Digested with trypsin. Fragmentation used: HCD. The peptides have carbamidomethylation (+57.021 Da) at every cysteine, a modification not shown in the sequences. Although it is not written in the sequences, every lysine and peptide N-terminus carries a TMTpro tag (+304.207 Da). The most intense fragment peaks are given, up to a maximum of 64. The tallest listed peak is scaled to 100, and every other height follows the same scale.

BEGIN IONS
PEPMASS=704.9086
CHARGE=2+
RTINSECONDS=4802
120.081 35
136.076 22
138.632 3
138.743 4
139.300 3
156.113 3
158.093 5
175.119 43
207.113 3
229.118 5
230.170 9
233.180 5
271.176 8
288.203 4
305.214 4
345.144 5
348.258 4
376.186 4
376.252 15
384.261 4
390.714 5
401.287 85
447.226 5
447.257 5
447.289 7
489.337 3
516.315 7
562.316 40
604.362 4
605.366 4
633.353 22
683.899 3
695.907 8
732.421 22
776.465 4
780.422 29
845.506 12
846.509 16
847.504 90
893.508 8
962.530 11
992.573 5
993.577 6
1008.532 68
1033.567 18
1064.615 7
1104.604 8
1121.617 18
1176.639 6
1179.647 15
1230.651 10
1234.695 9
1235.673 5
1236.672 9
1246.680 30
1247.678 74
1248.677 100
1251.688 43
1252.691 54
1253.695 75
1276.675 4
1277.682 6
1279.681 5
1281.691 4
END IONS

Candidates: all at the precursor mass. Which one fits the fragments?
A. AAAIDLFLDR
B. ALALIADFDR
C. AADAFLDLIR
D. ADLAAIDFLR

AADAFLDLIR, labeled C.

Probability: 99%
What each peak is: {"120.081": "imm F", "158.093": "y1-NH3", "175.119": "y1", "229.118": "int LD", "271.176": "y2-NH3", "288.203": "y2", "305.214": "cleaved tag", "348.258": "a1", "376.186": "int FLD", "376.252": "b1", "384.261": "y3-NH3", "401.287": "y3", "447.226": "int DAFL", "447.289": "b2", "516.315": "y4", "562.316": "b3", "633.353": "b4", "695.907": "parent-H2O 2+", "776.465": "y6", "780.422": "b5", "847.504": "y7", "893.508": "b6", "962.530": "y8", "1008.532": "b7", "1033.567": "y9", "1121.617": "b8", "1234.695": "b9"}